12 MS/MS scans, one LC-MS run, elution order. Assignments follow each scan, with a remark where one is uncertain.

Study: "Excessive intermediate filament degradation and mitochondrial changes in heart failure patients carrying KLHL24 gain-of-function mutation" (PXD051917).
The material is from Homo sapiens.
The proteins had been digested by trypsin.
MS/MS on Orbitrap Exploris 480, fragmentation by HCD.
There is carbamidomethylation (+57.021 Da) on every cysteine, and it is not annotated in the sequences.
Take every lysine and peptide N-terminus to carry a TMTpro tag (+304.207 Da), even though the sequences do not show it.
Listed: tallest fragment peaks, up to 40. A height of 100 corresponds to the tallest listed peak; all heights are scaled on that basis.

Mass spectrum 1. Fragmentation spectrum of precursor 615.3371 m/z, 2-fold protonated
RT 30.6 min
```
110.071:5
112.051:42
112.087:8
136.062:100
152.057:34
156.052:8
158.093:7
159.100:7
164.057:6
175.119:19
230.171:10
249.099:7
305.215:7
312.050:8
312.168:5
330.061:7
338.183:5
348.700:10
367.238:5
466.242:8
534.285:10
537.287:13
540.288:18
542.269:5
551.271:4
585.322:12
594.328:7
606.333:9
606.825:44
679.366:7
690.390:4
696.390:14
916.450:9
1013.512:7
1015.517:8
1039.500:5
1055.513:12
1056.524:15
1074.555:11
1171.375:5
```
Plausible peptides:
1) NDRGPGGPR, 0.90
Bond coverage: 3 of 8; Source protein: Ras GTPase-activating protein-binding protein 2 (G3BP2, Q9UN86); Residues: 430-438; Measured neutral mass: 1228.660 Da
Identified fragments: 175.119 -> y1, 540.288 -> y6, 696.390 -> y7, 348.700 -> y7^2, 534.285 -> b2, 690.390 -> b3, 158.093 -> y1-NH3, 312.168 -> y3-NH3, 466.242 -> y5-NH3, 679.366 -> y7-NH3, 606.333 -> precursor-H2O^2, 606.825 -> precursor-NH3^2, 112.087 -> Imm-R-NH3, 305.215 -> cleaved tag

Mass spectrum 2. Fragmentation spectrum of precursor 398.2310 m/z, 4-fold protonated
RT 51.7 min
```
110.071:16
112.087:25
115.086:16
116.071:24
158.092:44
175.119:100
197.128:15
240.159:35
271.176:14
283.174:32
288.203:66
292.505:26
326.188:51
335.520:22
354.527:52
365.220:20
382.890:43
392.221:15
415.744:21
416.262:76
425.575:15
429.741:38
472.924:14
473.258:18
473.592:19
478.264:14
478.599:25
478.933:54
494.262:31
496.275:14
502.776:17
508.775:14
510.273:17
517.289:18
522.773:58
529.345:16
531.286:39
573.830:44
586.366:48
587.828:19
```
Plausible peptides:
1) RREEEGLQLR, 0.55
2) RREEEGIQLR, 0.40
Leucine and isoleucine cannot be told apart here.
Measured neutral mass: 1588.895 Da
Identified fragments for the first candidate: 175.119 -> y1, 288.203 -> y2, 416.262 -> y3, 529.345 -> y4, 586.366 -> y5, 292.505 -> b4^3, 502.776 -> b5^2, 335.520 -> b5^3, 531.286 -> b6^2, 354.527 -> b6^3, 587.828 -> b7^2, 392.221 -> b7^3, 158.092 -> y1-NH3, 271.176 -> y2-NH3, 365.220 -> b3-NH3^2, 429.741 -> b4-NH3^2, 494.262 -> b5-NH3^2, 522.773 -> b6-NH3^2, 112.087 -> Imm-R-NH3

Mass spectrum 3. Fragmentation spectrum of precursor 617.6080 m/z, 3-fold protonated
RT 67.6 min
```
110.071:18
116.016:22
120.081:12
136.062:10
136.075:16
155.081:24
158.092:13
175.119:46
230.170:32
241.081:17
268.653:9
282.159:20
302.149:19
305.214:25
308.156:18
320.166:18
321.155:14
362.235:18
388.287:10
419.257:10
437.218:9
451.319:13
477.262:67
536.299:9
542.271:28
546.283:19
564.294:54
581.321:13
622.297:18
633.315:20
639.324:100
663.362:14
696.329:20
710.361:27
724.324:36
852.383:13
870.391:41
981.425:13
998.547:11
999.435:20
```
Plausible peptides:
1) GDSCQECAPGFYR, 0.99
Bond coverage: 10 of 12; Source protein: Laminin subunit alpha-5 (LAMA5, O15230); Residues: 1839-1851; Measured neutral mass: 1849.802 Da
Identified fragments: 175.119 -> y1, 542.271 -> y4, 639.324 -> y5, 320.166 -> y5^2, 710.361 -> y6, 870.391 -> y7, 999.435 -> y8, 362.235 -> b1, 477.262 -> b2, 564.294 -> b3, 724.324 -> b4, 852.383 -> b5, 981.425 -> b6, 158.092 -> y1-NH3, 321.155 -> y2-NH3, 622.297 -> y5-NH3, 546.283 -> b3-H2O, 536.299 -> a3, 696.329 -> a4, 155.081 -> int(PG), 302.149 -> int(PGF), 120.081 -> Imm-F, 136.075 -> Imm-Y, 305.214 -> cleaved tag

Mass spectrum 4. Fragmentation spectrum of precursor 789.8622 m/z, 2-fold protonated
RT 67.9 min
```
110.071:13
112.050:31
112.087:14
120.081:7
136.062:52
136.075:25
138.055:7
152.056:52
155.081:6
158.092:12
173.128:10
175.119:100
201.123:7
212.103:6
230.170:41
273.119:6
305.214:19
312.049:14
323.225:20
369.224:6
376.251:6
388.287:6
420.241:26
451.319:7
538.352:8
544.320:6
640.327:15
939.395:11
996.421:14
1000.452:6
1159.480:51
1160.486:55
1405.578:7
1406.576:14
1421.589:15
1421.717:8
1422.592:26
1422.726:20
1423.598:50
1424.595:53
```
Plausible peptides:
1) DYGPGSYGGMDR, 0.90
Bond coverage: 4 of 11; Source protein: DBIRD complex subunit ZNF326 (ZNF326, Q5BKZ1); Residues: 25-36; Measured neutral mass: 1577.710 Da
Identified fragments: 175.119 -> y1, 939.395 -> y9, 996.421 -> y10, 1159.480 -> y11, 420.241 -> b1, 640.327 -> b3, 158.092 -> y1-NH3, 273.119 -> y2-NH3, 212.103 -> int(GPG), 112.087 -> Imm-R-NH3, 136.075 -> Imm-Y, 305.214 -> cleaved tag, 1160.486 -> y11 M+1

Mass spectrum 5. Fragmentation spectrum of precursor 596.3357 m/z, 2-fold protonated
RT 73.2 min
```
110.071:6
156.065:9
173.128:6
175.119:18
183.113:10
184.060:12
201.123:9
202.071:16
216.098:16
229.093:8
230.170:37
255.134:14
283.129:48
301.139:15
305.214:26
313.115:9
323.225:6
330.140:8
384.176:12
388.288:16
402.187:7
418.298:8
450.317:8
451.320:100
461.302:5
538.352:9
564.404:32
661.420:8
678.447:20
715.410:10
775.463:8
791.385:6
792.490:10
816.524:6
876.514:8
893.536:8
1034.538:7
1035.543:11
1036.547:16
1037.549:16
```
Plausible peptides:
1) GDAENLLR, 0.90
Bond coverage: 3 of 7; Source protein: SH2 domain-containing adapter protein B (SHB, Q15464); Residues: 418-425; Measured neutral mass: 1190.657 Da
Identified fragments: 175.119 -> y1, 715.410 -> y6, 791.385 -> b5, 305.214 -> cleaved tag

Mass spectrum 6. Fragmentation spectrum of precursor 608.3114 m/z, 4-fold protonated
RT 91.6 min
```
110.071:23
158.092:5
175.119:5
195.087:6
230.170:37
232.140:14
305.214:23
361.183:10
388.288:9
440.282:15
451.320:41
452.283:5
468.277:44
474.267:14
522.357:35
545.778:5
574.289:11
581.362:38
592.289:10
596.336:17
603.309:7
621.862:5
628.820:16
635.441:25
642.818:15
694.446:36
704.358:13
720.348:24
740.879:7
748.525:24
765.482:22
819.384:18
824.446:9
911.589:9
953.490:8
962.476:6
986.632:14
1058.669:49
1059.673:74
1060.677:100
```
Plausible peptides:
1) FSGIDEHGHLTIDTELEGR, 0.99
Bond coverage: 14 of 18; Source protein: Nidogen-1 (NID1, P14543); Residues: 537-555; Measured neutral mass: 2429.216 Da
Identified fragments: 175.119 -> y1, 232.140 -> y2, 361.183 -> y3, 474.267 -> y4, 603.309 -> y5, 704.358 -> y6, 819.384 -> y7, 452.283 -> b1, 596.336 -> b3, 824.446 -> b5, 953.490 -> b6, 545.778 -> b7^2, 574.289 -> b8^2, 642.818 -> b9^2, 158.092 -> y1-NH3, 740.879 -> b11-H2O^2, 110.071 -> Imm-H, 305.214 -> cleaved tag

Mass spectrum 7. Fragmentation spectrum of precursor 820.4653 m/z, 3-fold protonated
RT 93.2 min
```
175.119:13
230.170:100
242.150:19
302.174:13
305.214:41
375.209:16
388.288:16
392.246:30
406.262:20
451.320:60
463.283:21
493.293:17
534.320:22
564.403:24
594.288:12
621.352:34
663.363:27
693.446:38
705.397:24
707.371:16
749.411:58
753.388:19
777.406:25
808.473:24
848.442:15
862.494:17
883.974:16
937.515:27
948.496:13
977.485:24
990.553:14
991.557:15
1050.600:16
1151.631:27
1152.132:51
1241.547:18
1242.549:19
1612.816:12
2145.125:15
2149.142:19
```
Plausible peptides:
1) SAAENAEKIEDELK, 0.99
Bond coverage: 13 of 13; Source protein: Isoform 4 of Leucine-rich repeat flightless-interacting protein 1 (LRRFIP1, Q32MZ4-4); Residues: 582-595; Measured neutral mass: 2458.374 Da
Identified fragments: 451.320 -> y1, 564.403 -> y2, 693.446 -> y3, 808.473 -> y4, 937.515 -> y5, 1050.600 -> y6, 392.246 -> b1, 463.283 -> b2, 534.320 -> b3, 663.363 -> b4, 777.406 -> b5, 848.442 -> b6, 977.485 -> b7, 705.397 -> b8^2, 883.974 -> b11^2, 948.496 -> b12^2, 305.214 -> cleaved tag
Probably co-isolated: TSQQLQLIDEQDSYIQSR (3+, m/z 819.42): 175.119 -> y1, 493.293 -> b2, 621.352 -> b3, 749.411 -> b4, 753.388 -> y6, 862.494 -> b5, 990.553 -> b6

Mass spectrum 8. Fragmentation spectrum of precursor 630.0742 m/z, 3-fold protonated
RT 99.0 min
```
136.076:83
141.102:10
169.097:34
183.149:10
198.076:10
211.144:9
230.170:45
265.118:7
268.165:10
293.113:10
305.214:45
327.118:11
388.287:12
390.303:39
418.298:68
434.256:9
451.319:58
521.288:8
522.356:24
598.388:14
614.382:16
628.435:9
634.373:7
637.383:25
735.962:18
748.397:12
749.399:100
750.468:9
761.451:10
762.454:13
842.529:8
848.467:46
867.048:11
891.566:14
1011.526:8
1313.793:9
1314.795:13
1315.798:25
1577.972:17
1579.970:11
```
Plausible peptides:
1) LPIVDKYK, 0.99
Bond coverage: 5 of 7; Measured neutral mass: 1887.201 Da
Identified fragments: 451.319 -> y1, 614.382 -> y2, 735.962 -> y7^2, 418.298 -> b1, 628.435 -> b3, 842.529 -> b5, 390.303 -> a1, 136.076 -> Imm-Y, 305.214 -> cleaved tag
Probably co-isolated: ESLDVYELDAK (3+, m/z 630.68): 521.288 -> b2, 522.356 -> y2, 634.373 -> b3, 637.383 -> y3, 749.399 -> b4, 750.468 -> y4, 848.467 -> b5, 1011.526 -> b6

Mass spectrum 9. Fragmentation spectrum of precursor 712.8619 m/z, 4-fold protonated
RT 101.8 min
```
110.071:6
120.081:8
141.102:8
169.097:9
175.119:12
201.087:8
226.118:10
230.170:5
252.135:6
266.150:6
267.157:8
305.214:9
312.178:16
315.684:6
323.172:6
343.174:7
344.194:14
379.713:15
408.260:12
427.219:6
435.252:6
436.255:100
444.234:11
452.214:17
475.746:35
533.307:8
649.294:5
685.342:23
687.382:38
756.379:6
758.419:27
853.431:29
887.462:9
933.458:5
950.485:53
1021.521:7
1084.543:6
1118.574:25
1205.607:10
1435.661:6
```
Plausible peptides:
1) MPPGAEAGSVVLDDSPAPPAPFEHR, 0.99
Bond coverage: 15 of 24; Source protein: Myosin light chain kinase 3 (MYLK3, Q32MK0); Residues: 476-500; Measured neutral mass: 2847.418 Da
Identified fragments: 175.119 -> y1, 312.178 -> y2, 685.342 -> y5, 343.174 -> y5^2, 756.379 -> y6, 853.431 -> y7, 427.219 -> y7^2, 950.485 -> y8, 475.746 -> y8^2, 1021.521 -> y9, 1118.574 -> y10, 1205.607 -> y11, 1435.661 -> y13, 436.255 -> b1, 533.307 -> b2, 687.382 -> b4, 758.419 -> b5, 887.462 -> b6, 933.458 -> y8-NH3, 1084.543 -> b9-H2O, 408.260 -> a1, 141.102 -> int(PA-CO), 169.097 -> int(PA), 201.087 -> int(AE), 226.118 -> int(PGA), 252.135 -> int(PPG), 266.150 -> int(PAP), 323.172 -> int(PPGA), 452.214 -> int(PPGAE), 110.071 -> Imm-H, 120.081 -> Imm-F, 305.214 -> cleaved tag

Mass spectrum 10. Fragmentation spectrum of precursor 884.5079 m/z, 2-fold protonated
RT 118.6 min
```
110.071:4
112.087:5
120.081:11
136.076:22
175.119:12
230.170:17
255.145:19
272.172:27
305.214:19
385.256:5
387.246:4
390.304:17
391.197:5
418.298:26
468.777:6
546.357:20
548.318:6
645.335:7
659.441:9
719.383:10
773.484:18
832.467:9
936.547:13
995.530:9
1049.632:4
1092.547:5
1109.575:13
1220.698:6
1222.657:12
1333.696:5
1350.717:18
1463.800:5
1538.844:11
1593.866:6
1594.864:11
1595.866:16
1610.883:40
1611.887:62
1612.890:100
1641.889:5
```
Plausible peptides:
1) LQLNYLGNYIPR, 0.99
Bond coverage: 10 of 11; Source protein: Procollagen-lysine,2-oxoglutarate 5-dioxygenase 1 (PLOD1, Q02809); Residues: 248-259; Measured neutral mass: 1767.001 Da
Identified fragments: 175.119 -> y1, 272.172 -> y2, 385.256 -> y3, 548.318 -> y4, 719.383 -> y6, 832.467 -> y7, 995.530 -> y8, 1109.575 -> y9, 1222.657 -> y10, 1350.717 -> y11, 418.298 -> b1, 546.357 -> b2, 659.441 -> b3, 773.484 -> b4, 936.547 -> b5, 1049.632 -> b6, 1220.698 -> b8, 255.145 -> y2-NH3, 645.335 -> y5-NH3, 1092.547 -> y9-NH3, 1333.696 -> y11-NH3, 390.304 -> a1, 391.197 -> int(LNY), 112.087 -> Imm-R-NH3, 136.076 -> Imm-Y, 305.214 -> cleaved tag

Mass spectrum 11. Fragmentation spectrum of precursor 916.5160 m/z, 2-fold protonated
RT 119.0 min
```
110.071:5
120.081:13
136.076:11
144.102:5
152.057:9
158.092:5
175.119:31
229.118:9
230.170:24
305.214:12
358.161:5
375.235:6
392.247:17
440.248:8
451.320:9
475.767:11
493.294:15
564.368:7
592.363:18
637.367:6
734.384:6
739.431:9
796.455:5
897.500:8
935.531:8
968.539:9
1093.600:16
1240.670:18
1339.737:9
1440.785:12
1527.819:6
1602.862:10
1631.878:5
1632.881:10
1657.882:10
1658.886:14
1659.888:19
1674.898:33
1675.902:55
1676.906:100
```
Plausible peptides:
1) STVFGTALNYVSLR, 0.99
Bond coverage: 10 of 13; Source protein: Lanosterol synthase (LSS, P48449); Residues: 149-162; Measured neutral mass: 1831.017 Da
Identified fragments: 175.119 -> y1, 375.235 -> y3, 637.367 -> y5, 935.531 -> y8, 1093.600 -> y10, 1240.670 -> y11, 1339.737 -> y12, 1440.785 -> y13, 392.247 -> b1, 493.294 -> b2, 592.363 -> b3, 739.431 -> b4, 796.455 -> b5, 897.500 -> b6, 968.539 -> b7, 158.092 -> y1-NH3, 734.384 -> y6-NH3, 564.368 -> a3, 120.081 -> Imm-F, 136.076 -> Imm-Y, 305.214 -> cleaved tag

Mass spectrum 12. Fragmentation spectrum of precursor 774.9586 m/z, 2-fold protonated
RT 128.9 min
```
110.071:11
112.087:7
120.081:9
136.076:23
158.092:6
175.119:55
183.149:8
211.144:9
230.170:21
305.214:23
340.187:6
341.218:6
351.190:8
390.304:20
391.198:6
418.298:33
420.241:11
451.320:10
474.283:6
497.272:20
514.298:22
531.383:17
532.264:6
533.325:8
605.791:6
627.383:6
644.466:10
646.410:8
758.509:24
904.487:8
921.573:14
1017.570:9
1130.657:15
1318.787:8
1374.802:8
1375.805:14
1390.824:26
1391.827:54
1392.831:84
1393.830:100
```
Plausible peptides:
1) LSQSLLELWR, 0.90
Bond coverage: 3 of 9; Source protein: ATP-dependent RNA helicase DHX30 (DHX30, Q7L2E3); Residues: 413-422; Measured neutral mass: 1547.903 Da
Identified fragments: 175.119 -> y1, 474.283 -> y3, 418.298 -> b1, 1374.802 -> b9, 158.092 -> y1-NH3, 390.304 -> a1, 112.087 -> Imm-R-NH3, 305.214 -> cleaved tag, 1375.805 -> b9 M+1
Probably co-isolated: ILLNYLPLER (2+, m/z 774.48): 514.298 -> y4, 531.383 -> b2, 627.383 -> y5, 644.466 -> b3, 758.509 -> b4, 904.487 -> y7, 921.573 -> b5, 1017.570 -> y8, 1130.657 -> y9